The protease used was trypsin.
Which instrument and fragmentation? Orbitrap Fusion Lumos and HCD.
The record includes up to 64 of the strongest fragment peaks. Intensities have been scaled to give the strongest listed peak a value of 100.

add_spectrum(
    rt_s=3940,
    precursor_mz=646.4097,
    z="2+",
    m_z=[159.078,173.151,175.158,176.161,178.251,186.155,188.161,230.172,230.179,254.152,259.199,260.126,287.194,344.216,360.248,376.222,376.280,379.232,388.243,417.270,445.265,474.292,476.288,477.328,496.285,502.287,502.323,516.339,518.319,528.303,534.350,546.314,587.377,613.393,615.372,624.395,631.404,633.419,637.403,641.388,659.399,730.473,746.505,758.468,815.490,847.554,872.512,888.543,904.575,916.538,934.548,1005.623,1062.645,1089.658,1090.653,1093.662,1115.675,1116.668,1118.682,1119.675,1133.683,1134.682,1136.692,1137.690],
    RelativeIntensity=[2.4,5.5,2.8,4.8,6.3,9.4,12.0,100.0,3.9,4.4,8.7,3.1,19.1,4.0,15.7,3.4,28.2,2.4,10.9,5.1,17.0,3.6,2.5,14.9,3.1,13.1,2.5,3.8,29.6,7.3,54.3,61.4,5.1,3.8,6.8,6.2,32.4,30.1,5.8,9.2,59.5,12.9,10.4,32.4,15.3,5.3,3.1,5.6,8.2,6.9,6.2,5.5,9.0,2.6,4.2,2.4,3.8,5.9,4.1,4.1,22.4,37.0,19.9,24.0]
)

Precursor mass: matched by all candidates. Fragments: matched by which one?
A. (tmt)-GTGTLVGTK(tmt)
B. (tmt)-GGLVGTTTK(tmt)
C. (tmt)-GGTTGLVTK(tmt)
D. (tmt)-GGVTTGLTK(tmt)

(tmt)-GTGTLVGTK(tmt), candidate A. How many b and y ions does each candidate match? 16 for A, 8 for B, 11 for C and 7 for D.

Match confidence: 99%
Interpreted peaks: 159.078 is TG internal, 230.172 is whole tag, 259.199 is a1, 260.126 is TGT internal, 287.194 is b1, 360.248 is a2, 376.280 is y1, 388.243 is b2, 417.270 is a3, 445.265 is b3, 477.328 is y2, 516.339 is y3-H2O, 518.319 is a4, 528.303 is b4-H2O, 534.350 is y3, 546.314 is b4, 631.404 is a5, 633.419 is y4, 637.403 is precursor-H2O++, 641.388 is b5-H2O, 659.399 is b5, 730.473 is a6, 746.505 is y5, 758.468 is b6, 815.490 is b7, 847.554 is y6, 888.543 is a8, 904.575 is y7, 916.538 is b8, 1005.623 is y8